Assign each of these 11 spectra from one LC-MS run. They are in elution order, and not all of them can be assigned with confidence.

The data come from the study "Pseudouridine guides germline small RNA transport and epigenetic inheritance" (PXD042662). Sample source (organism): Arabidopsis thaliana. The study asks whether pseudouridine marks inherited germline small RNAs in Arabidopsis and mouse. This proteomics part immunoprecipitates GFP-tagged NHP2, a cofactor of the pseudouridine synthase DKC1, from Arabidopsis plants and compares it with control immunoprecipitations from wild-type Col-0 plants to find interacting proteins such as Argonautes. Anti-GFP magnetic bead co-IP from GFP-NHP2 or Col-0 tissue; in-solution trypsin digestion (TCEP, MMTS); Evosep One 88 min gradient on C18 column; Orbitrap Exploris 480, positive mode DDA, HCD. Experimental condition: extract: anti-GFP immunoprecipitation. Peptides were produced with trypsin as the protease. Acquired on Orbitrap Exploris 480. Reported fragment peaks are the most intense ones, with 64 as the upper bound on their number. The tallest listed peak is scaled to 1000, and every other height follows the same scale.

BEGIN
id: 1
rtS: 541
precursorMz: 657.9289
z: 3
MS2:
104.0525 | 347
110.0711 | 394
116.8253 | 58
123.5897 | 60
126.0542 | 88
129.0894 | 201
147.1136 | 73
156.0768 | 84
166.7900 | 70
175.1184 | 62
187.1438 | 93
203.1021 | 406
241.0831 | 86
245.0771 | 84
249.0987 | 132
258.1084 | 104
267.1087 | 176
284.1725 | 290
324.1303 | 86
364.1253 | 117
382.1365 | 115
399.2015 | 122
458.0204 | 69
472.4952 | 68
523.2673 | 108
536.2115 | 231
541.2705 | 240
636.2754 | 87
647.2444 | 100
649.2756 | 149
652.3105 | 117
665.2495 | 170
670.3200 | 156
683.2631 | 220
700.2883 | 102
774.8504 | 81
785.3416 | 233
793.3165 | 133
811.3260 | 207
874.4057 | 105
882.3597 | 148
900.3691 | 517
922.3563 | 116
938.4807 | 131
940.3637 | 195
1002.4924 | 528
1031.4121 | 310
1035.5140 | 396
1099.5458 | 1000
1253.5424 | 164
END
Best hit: EHDATEQEMDDEAADHK via the M+1 peak (prob. 0.99)
PTMs: none
Identified fragments: {"147.1136": "y1", "284.1725": "y2", "399.2015": "y3", "541.2705": "y5", "670.3200": "y6", "785.3416": "y7", "900.3691": "y8", "1031.4121": "y9", "267.1087": "b2", "382.1365": "b3", "683.2631": "b6", "811.3260": "b7", "940.3637": "b8", "536.2115": "b9++", "523.2673": "y5-H2O", "652.3105": "y6-H2O", "882.3597": "y8-H2O", "700.2883": "y12-H2O++", "249.0987": "b2-H2O", "364.1253": "b3-H2O", "665.2495": "b6-H2O", "793.3165": "b7-H2O", "922.3563": "b8-H2O", "245.0771": "int DE", "258.1084": "int EQ", "324.1303": "int HDA", "104.0525": "imm. M", "110.0711": "imm. H"}

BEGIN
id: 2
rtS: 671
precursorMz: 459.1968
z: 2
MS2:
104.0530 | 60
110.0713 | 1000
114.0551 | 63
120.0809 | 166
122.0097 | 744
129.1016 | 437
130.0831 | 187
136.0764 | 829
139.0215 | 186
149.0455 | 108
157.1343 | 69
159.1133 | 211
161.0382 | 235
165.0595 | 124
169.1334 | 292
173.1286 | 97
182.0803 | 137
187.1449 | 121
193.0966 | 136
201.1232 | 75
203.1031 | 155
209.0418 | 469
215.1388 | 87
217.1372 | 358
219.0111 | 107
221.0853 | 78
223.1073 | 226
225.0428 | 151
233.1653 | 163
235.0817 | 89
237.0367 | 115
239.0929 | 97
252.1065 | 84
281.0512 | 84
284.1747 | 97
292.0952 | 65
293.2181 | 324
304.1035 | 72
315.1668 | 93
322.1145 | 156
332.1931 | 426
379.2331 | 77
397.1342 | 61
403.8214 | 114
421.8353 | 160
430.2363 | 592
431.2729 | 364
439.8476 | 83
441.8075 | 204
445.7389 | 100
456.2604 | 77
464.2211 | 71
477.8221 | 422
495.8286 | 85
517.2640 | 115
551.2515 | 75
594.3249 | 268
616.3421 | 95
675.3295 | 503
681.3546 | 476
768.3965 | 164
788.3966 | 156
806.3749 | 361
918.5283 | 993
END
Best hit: C(mmts)SSYVNAK (prob. 0.70)
Identified fragments: {"332.1931": "y3", "594.3249": "y5", "681.3546": "y6", "768.3965": "y7", "237.0367": "b2", "129.1016": "y1-H2O", "201.1232": "y2-NH3", "315.1668": "y3-NH3", "122.0097": "a1", "209.0418": "a2", "136.0764": "imm. Y"}

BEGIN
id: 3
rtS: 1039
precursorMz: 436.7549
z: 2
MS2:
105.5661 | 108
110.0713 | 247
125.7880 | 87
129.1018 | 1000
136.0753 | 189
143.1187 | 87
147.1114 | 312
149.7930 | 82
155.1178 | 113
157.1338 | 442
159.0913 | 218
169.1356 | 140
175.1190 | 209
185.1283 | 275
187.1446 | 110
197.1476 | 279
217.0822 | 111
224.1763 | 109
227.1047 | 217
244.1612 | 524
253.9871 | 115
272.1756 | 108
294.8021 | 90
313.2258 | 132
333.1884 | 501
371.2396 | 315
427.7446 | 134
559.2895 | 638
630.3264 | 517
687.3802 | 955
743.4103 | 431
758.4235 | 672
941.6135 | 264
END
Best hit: KLAPEWK via the M+1 peak (prob. 0.99)
PTMs: none
Identified fragments: {"147.1114": "y1", "333.1884": "y2", "559.2895": "y4", "630.3264": "y5", "743.4103": "y6", "313.2258": "b3", "129.1018": "y1-H2O", "224.1763": "b2-H2O", "427.7446": "precursor-NH3++", "159.0913": "imm. W"}

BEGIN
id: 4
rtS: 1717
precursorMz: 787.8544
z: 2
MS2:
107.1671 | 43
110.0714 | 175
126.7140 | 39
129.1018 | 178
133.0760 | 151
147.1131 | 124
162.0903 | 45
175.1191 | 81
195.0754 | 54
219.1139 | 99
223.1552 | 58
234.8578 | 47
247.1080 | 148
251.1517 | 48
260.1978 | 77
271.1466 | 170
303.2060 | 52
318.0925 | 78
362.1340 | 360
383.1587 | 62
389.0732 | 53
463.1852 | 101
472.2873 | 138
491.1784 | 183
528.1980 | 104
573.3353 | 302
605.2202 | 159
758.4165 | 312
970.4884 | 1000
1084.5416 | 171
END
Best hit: (+26)-YGDENPDANTPLSR (prob. 0.90)
PTMs: an acetaldehyde adduct on the N-terminus; Precursor error: -4.2 ppm
Identified fragments: {"175.1191": "y1", "472.2873": "y4", "573.3353": "y5", "758.4165": "y7", "970.4884": "y9", "1084.5416": "y10", "247.1080": "b2", "362.1340": "b3", "491.1784": "b4", "605.2202": "b5", "162.0903": "a1", "219.1139": "a2", "463.1852": "a4"}

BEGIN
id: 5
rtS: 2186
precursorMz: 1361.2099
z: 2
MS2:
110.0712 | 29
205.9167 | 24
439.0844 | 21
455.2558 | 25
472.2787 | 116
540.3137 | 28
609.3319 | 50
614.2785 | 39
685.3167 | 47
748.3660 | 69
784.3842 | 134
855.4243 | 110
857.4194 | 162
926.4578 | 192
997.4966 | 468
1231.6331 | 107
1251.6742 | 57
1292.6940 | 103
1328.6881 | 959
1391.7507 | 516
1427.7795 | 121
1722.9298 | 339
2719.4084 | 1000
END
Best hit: KPEDGSAVAAAPVVVPPPVEEAHPVEK via the M+2 peak (prob. 0.90)
PTMs: none
Identified fragments: {"472.2787": "y4", "609.3319": "y5", "1231.6331": "y11", "1328.6881": "y12", "1722.9298": "y16", "614.2785": "b6", "685.3167": "b7", "784.3842": "b8", "855.4243": "b9", "926.4578": "b10", "997.4966": "b11", "1292.6940": "b14", "1391.7507": "b15", "455.2558": "y4-NH3", "110.0712": "imm. H"}

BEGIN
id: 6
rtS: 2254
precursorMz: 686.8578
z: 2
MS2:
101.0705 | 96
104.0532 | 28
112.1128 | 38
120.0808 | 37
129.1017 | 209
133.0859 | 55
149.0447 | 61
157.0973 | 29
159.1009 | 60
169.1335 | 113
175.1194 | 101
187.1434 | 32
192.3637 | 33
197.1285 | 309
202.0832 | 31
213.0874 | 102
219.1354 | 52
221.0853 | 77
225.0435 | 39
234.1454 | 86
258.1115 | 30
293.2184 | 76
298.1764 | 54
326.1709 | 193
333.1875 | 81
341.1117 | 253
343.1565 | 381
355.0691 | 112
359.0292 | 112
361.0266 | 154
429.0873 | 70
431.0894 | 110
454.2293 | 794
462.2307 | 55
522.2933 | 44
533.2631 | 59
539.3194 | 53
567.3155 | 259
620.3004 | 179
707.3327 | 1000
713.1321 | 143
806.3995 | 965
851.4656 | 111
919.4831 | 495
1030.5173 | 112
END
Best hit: (+26)-LGEQLVSSAEGTR (prob. 0.90)
PTMs: an acetaldehyde adduct on the N-terminus; Precursor error: +1.2 ppm
Identified fragments: {"175.1194": "y1", "333.1875": "y3", "462.2307": "y4", "533.2631": "y5", "620.3004": "y6", "707.3327": "y7", "806.3995": "y8", "919.4831": "y9", "197.1285": "b2", "326.1709": "b3", "454.2293": "b4", "567.3155": "b5", "1030.5173": "y10-NH3", "112.1128": "a1", "169.1335": "a2", "298.1764": "a3", "539.3194": "a5", "101.0705": "imm. Q"}

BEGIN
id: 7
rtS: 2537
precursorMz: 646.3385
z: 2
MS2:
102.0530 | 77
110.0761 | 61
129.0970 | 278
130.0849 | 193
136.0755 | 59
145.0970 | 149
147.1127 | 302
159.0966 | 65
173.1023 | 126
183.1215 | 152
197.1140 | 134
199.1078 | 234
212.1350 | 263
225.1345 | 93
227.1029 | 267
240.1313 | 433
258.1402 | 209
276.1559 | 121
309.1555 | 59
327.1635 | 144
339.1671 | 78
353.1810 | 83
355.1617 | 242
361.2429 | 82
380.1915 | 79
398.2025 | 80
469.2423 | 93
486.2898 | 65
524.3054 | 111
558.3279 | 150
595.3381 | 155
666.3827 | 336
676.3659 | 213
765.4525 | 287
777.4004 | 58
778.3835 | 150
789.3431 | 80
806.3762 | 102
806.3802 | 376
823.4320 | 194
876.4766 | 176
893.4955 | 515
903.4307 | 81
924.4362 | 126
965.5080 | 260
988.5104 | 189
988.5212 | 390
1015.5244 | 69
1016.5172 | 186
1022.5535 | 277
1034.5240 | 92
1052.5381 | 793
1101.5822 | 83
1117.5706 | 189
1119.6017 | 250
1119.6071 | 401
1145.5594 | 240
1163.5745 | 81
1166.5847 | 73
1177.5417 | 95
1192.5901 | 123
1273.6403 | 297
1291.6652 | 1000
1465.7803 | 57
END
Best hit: no confident match

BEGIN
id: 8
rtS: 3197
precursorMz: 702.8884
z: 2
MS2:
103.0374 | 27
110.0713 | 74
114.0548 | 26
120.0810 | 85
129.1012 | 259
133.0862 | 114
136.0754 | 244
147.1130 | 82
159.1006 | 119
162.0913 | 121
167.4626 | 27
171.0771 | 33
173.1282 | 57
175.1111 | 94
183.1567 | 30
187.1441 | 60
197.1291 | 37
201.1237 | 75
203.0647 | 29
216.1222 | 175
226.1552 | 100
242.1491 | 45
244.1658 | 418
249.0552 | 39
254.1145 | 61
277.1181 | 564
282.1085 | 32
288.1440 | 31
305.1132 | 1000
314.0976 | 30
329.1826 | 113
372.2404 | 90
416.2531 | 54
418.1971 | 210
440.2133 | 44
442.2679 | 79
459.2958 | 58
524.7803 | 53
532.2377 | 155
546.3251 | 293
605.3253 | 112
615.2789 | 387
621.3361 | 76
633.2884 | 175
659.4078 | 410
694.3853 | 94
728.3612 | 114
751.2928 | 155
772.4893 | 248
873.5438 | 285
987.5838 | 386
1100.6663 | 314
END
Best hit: (+26)-YDLNTIISSKPK (prob. 0.90)
PTMs: an acetaldehyde adduct on the N-terminus; Precursor error: -2.7 ppm
Identified fragments: {"147.1130": "y1", "244.1658": "y2", "459.2958": "y4", "546.3251": "y5", "659.4078": "y6", "772.4893": "y7", "873.5438": "y8", "987.5838": "y9", "1100.6663": "y10", "305.1132": "b2", "418.1971": "b3", "532.2377": "b4", "633.2884": "b5", "129.1012": "y1-H2O", "226.1552": "y2-H2O", "442.2679": "y4-NH3", "615.2789": "b5-H2O", "728.3612": "b6-H2O", "162.0913": "a1", "277.1181": "a2", "173.1282": "int IS-CO", "201.1237": "int IS", "329.1826": "int LNT", "416.2531": "int ISSK", "136.0754": "imm. Y"}

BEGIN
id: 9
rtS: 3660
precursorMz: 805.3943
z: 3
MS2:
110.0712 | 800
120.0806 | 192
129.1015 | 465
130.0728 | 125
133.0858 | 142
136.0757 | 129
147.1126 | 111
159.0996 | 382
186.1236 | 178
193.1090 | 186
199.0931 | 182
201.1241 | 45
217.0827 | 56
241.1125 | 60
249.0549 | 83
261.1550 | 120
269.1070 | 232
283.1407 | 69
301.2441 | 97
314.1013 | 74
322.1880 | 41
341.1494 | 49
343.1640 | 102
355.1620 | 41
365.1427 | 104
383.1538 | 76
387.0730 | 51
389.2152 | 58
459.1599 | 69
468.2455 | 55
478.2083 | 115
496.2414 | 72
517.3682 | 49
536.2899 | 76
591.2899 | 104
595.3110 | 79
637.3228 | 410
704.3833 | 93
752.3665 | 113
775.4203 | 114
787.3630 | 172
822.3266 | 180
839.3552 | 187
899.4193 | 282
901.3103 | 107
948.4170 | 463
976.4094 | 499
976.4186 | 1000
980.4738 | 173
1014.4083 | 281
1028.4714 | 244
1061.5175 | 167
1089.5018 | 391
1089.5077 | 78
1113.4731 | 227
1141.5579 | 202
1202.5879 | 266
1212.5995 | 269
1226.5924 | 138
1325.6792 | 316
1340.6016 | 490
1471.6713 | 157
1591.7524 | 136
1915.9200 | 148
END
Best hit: TN(-nh3)DGKPENHILAIEFDTFQNK (prob. 0.55); or TNDGKPEN(-nh3)HILAIEFDTFQNK (prob. 0.15)
Identified fragments (top candidate): {"147.1126": "y1", "261.1550": "y2", "389.2152": "y3", "536.2899": "y4", "637.3228": "y5", "752.3665": "y6", "899.4193": "y7", "1028.4714": "y8", "1141.5579": "y9", "1212.5995": "y10", "1325.6792": "y11", "1915.9200": "y16", "314.1013": "b3", "839.3552": "b8", "976.4094": "b9", "1089.5018": "b10", "1202.5879": "b11", "129.1015": "y1-H2O", "822.3266": "b8-NH3", "948.4170": "a9", "186.1236": "int GK", "217.0827": "int DT", "341.1494": "int PEN", "478.2083": "int PENH", "591.2899": "int PENHI", "110.0712": "imm. H", "120.0806": "imm. F"}

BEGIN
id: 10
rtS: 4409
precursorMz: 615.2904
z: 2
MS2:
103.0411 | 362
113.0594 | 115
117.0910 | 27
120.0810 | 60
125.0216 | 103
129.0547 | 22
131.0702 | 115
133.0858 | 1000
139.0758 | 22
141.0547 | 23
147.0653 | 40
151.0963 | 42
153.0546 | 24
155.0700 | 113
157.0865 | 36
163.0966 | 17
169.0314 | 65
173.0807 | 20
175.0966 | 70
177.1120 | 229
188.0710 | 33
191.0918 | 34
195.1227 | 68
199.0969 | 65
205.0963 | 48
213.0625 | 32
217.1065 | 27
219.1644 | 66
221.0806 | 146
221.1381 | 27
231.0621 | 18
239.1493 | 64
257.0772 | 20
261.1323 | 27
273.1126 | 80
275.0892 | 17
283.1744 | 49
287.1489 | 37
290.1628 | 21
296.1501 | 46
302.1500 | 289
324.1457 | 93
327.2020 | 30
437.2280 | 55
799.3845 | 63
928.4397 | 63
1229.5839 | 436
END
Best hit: HWITFNEPW (prob. 0.98)
PTMs: none; Precursor error: -0.2 ppm; Peptide ends: one end was not made by the enzyme
Identified fragments: {"205.0963": "y1", "302.1500": "y2", "324.1457": "b2", "437.2280": "b3", "799.3845": "b6", "928.4397": "b7", "296.1501": "a2", "120.0810": "imm. F"}

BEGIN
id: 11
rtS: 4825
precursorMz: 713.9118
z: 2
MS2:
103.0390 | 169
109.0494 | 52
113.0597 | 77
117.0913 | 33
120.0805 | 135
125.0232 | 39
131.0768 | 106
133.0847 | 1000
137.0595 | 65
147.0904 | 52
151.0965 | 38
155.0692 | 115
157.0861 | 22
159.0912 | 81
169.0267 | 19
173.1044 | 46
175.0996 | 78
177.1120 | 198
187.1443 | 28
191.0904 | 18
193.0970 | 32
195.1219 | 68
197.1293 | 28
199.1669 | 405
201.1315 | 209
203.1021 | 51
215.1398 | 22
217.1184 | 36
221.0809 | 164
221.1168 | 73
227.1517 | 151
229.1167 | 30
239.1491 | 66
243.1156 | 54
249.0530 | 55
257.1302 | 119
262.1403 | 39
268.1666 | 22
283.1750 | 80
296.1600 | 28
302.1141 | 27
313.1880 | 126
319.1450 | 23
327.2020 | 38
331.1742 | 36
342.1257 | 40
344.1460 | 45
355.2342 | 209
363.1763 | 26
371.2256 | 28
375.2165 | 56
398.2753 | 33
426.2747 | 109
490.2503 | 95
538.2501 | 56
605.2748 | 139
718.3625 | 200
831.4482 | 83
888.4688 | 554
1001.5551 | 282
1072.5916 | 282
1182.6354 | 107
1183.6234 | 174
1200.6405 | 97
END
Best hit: IIQAIGLLDDLDK (prob. 0.99)
PTMs: none; Precursor error: +0.8 ppm; Peptide ends: one end was not made by the enzyme
Identified fragments: {"262.1403": "y2", "490.2503": "y4", "605.2748": "y5", "718.3625": "y6", "831.4482": "y7", "888.4688": "y8", "1001.5551": "y9", "1072.5916": "y10", "1200.6405": "y11", "355.2342": "b3", "426.2747": "b4", "1182.6354": "y11-H2O", "1183.6234": "y11-NH3", "398.2753": "a4", "313.1880": "int IQA", "344.1460": "int LDD"}